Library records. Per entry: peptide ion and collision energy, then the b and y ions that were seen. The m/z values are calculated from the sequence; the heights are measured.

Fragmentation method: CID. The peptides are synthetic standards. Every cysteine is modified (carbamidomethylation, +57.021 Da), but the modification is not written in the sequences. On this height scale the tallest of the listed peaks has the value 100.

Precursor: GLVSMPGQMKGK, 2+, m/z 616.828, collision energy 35
171.1128 1 b2
204.1343 3 y2
270.1812 4 b3
332.2292 2 y3
357.2133 7 b4
373.2049 7 y7++
438.7251 3 y8++
463.2697 6 y4
482.2411 13 y9++
488.2537 8 b5
515.2646 1 b10++
531.7754 24 y10++
543.7754 2 b11++
585.3065 6 b6
588.3174 5 y11++
591.3283 1 y5
648.3497 4 y6
745.4025 100 y7
770.3865 1 b8
876.4430 14 y8
901.4270 1 b9
963.4750 26 y9
1029.5220 3 b10
1062.5435 4 y10
1086.5435 2 b11
1175.6276 1 y11

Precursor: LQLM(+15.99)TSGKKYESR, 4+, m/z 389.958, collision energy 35
175.1190 1 y1
196.1004 1 y3++
228.1221 1 y5+++
242.1499 9 b2
262.1510 1 y2
270.8205 1 y6+++
277.6321 1 y4++
289.8276 1 y7+++
318.8383 1 y8+++
335.1917 1 b9+++
341.6796 1 y5++
352.5208 1 y9+++
355.2340 1 b3
391.1936 1 y3
401.5327 3 y10+++
405.7271 1 y6++
432.5603 1 b11+++
434.2378 5 y7++
439.2273 100 y11+++
461.5710 1 b12+++
477.7538 3 y8++
481.9135 16 y12+++
502.2694 1 b4
502.2839 1 b9++
528.2776 5 y9++
554.2569 1 y4
583.8156 1 b10++
601.7953 2 y10++
603.3171 1 b5
658.3373 1 y11++
682.3519 1 y5
810.4468 1 y6
867.4683 1 y7
875.4655 1 b8

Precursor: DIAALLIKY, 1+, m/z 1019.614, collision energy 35
300.1554 5 b3
310.1761 2 y2
371.1925 16 b4
423.2602 3 y3
484.2766 48 b5
536.3442 4 y4
597.3607 100 b6
649.4283 3 y5
710.4447 31 b7
720.4655 3 y6
791.5026 3 y7
838.5397 4 b8
904.5866 6 y8

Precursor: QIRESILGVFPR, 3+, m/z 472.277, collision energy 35
175.1190 2 y1
210.1237 2 y3++
242.1499 2 b2
259.6579 6 y4++
264.1505 1 b4++
272.1717 9 y2
288.1686 6 y5++
344.7107 43 y6++
364.2085 14 b6++
398.2510 6 b3
401.2527 2 y7++
419.2401 55 y3
420.7505 59 b7++
444.7687 11 y8++
449.2613 23 b8++
498.7955 20 b9++
509.2900 1 y9++
518.3085 19 y4
527.2936 2 b4
572.3297 6 b10++
575.3300 100 y5
587.3406 5 y10++
614.3256 4 b5
620.8561 2 b11++
688.4141 13 y6
727.4097 34 b6
801.4981 1 y7
840.4938 7 b7
888.5302 1 y8
897.5153 4 b8
996.5837 1 b9

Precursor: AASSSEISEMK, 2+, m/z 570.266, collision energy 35
230.1135 8 b3
278.1533 16 y2
304.1596 1 y5++
317.1456 5 b4
404.1776 7 b5
407.1959 24 y3
412.1969 2 y7++
455.7130 1 y8++
494.2279 61 y4
499.2290 79 y9++
533.2202 13 b6
534.7475 10 y10++
607.3120 32 y5
646.3043 27 b7
733.3363 16 b8
736.3546 30 y6
823.3866 47 y7
862.3788 13 b9
910.4186 35 y8
993.4194 15 b10
997.4506 100 y9
1068.4878 1 y10

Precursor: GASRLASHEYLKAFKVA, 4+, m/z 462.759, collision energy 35
129.0659 1 b2
159.1128 1 y3++
189.1234 8 y2
216.0979 2 b3
221.8111 1 y6+++
243.1452 3 b5++
259.5058 2 y7+++
268.1656 26 y5++
278.6637 11 b6++
303.8228 3 b9+++
313.8603 4 y8+++
317.2183 19 y3
322.1797 3 b7++
332.2130 15 y6++
356.8745 5 y9+++
358.1772 4 b10+++
372.1990 16 b4
388.7551 8 y7++
390.7092 47 b8++
395.8719 6 b11+++
402.5608 49 y10+++
431.5714 45 y11+++
438.5702 18 b12+++
455.2305 34 b9++
455.2505 34 y12+++
462.2492 1 b13+++
464.2867 1 y4
470.2867 12 y8++
485.2831 10 b5
492.9452 5 y13+++
511.2720 21 b14+++
534.8080 31 y9++
535.3239 100 y5
536.7621 96 b10++
553.9704 48 b15+++
556.3202 26 b6
586.9932 36 b16+++
593.3042 94 b11++
597.6686 18 y16+++
603.3375 45 y10++
643.3522 28 b7
646.8535 49 y11++
657.3517 53 b12++
663.4188 12 y6
682.3721 8 y12++
766.4044 18 b14++
776.5029 4 y7
780.4111 5 b8
816.9647 1 y14++
830.4519 2 b15++
879.9861 1 b16++
909.4537 3 b9
939.5662 3 y8
1068.6088 1 y9
1072.5171 1 b10
1185.6011 1 b11
1313.6960 1 b12

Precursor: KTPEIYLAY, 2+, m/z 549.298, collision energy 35
182.0812 35 y1
228.6263 1 b4++
230.1499 4 b2
253.1183 25 y2
285.1683 1 b5++
327.2027 1 b3
366.2024 8 y3
366.7000 8 b6++
423.2420 11 b7++
456.2453 7 b4
458.7606 43 b8++
529.2657 40 y4
569.3293 49 b5
642.3497 7 y5
732.3926 18 b6
771.3923 1 y6
845.4767 50 b7
868.4451 12 y7
916.5139 100 b8
969.4928 1 y8

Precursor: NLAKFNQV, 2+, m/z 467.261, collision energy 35
214.1368 1 b4++
228.1343 51 b2
246.1448 2 y2
299.1714 14 b3
318.1792 1 y5++
344.6925 1 b6++
360.1878 2 y3
408.7218 49 b7++
410.2398 5 y7++
427.2664 5 b4
507.2562 7 y4
574.3348 2 b5
635.3511 18 y5
688.3777 7 b6
706.3882 100 y6
816.4363 9 b7
819.4723 1 y7